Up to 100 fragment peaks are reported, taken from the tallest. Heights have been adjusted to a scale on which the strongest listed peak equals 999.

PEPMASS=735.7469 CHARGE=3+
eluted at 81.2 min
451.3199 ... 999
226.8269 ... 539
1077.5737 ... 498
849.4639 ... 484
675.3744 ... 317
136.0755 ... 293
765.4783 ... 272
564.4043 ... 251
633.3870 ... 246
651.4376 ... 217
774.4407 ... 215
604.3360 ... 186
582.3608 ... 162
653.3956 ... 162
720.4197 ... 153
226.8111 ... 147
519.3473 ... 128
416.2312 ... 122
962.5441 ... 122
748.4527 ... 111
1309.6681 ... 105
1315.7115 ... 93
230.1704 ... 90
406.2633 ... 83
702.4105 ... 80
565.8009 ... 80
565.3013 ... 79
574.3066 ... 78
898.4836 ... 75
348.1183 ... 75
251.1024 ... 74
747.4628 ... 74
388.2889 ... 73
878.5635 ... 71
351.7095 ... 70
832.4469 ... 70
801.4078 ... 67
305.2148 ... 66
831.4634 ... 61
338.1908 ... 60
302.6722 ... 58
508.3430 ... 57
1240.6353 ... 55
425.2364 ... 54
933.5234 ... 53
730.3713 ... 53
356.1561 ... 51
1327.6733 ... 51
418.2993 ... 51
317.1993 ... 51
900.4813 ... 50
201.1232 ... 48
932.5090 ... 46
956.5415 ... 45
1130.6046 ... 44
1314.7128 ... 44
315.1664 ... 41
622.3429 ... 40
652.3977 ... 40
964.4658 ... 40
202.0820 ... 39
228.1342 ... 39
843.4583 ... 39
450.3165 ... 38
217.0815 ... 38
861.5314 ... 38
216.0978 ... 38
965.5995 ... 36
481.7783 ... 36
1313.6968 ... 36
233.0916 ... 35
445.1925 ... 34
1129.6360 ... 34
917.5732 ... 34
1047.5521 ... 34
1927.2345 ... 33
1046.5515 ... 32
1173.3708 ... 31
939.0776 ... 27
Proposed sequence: (tmtpro)-TINSQ(deam)LDYSLNSLK(tmtpro)
Assignment confidence: near certain
Elemental formula: C85[13C]14H163N19[15N]4O32; Mass error: +0.1 ppm; Bonds covered: 13 of 13; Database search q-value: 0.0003
Peak assignments: [(136.0755, "imm. Y"), (201.1232, "internal SL"), (202.0820, "internal NS"), (217.0815, "internal SQ(deam)"), (228.1342, "internal IN"), (233.0916, "internal YS-18"), (251.1024, "internal YS"), (305.2148, "intact tag"), (315.1664, "internal INS"), (406.2633, "b1"), (445.1925, "internal SQ(deam)LD"), (451.3199, "y1"), (519.3473, "b2"), (564.4043, "y2"), (622.3429, "y8^2+"), (633.3870, "b3"), (651.4376, "y3"), (702.4105, "b4-18"), (720.4197, "b4"), (747.4628, "y4-18"), (748.4527, "y4-17"), (765.4783, "y4"), (831.4634, "b5-18"), (832.4469, "b5-17"), (849.4639, "b5"), (861.5314, "y5-17"), (878.5635, "y5"), (900.4813, "y13^2+"), (962.5441, "b6"), (965.5995, "y6"), (1077.5737, "b7"), (1240.6353, "b8"), (1309.6681, "b9-18"), (1327.6733, "b9")]

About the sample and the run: Proteolysis was carried out with trypsin. Which instrument? Orbitrap Fusion Lumos.